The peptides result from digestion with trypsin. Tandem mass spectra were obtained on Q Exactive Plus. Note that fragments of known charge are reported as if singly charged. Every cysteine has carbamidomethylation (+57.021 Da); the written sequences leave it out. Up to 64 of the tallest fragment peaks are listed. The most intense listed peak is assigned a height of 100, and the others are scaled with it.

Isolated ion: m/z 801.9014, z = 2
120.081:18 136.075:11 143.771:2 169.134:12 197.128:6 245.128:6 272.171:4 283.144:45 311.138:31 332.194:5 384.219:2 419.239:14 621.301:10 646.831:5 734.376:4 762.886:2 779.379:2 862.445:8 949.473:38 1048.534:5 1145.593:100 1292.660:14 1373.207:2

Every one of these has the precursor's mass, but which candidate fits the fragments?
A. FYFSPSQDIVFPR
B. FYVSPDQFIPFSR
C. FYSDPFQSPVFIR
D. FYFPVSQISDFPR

D = FYFPVSQISDFPR.

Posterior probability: 99%
Annotated peaks: 120.081 is immonium F, 136.075 is immonium Y, 169.134 is internal PV-CO, 197.128 is internal PV, 245.128 is internal FP, 272.171 is y2, 283.144 is a2, 311.138 is b2, 419.239 is y3, 621.301 is y5, 646.831 is y11^2, 734.376 is y6, 862.445 is y7, 949.473 is y8, 1048.534 is y9, 1145.593 is y10, 1292.660 is y11